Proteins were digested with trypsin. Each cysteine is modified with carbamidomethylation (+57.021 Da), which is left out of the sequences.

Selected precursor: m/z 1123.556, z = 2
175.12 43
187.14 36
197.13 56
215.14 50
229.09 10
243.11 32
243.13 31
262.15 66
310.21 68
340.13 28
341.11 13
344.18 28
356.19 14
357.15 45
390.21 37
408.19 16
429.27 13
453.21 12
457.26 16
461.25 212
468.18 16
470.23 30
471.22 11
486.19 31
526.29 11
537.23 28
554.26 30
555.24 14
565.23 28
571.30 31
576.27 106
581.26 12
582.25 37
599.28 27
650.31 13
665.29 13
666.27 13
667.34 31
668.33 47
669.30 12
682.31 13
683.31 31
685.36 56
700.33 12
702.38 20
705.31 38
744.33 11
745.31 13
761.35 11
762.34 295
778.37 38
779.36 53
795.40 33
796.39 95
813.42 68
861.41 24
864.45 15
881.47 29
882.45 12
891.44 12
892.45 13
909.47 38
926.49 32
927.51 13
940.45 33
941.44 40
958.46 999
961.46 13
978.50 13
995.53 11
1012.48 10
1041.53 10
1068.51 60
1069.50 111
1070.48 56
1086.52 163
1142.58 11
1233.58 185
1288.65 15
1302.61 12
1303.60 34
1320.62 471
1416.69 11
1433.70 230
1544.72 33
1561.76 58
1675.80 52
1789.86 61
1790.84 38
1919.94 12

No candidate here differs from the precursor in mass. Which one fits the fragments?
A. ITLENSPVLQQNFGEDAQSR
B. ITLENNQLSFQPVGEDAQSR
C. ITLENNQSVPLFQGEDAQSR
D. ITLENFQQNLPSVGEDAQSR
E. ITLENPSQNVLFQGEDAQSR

B, sequence ITLENNQLSFQPVGEDAQSR.

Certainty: confident
Interpreted peaks: y1 at 175.12; a2 at 187.14; b2-H2O at 197.13; b2 at 215.14; internal NN at 229.09; internal NQ at 243.11; internal LE at 243.13; y2 at 262.15; b3-H2O at 310.21; internal TLE at 344.18; internal NQL at 356.19; y3 at 390.21; a4 at 429.27; b4 at 457.26; y4 at 461.25; internal NNQL at 470.23; internal LENN at 471.22; internal ENNQ at 486.19; b5 at 571.30; y5 at 576.27; b6-H2O at 667.34; b6-NH3 at 668.33; b6 at 685.36; y6 at 705.31; y7-H2O at 744.33; y7-NH3 at 745.31; y7 at 762.34; b7-H2O at 795.40; b7-NH3 at 796.39; b7 at 813.42; y8 at 861.41; b8-NH3 at 909.47; b8 at 926.49; y9-H2O at 940.45; y9-NH3 at 941.44; y9 at 958.46; y10-H2O at 1068.51; y10-NH3 at 1069.50; y10 at 1086.52; b10-H2O at 1142.58; y11 at 1233.58; b11 at 1288.65; y12-H2O at 1302.61; y12-NH3 at 1303.60; y12 at 1320.62; y13-NH3 at 1416.69; y13 at 1433.70; y14-NH3 at 1544.72; y14 at 1561.76; y15 at 1675.80; y16 at 1789.86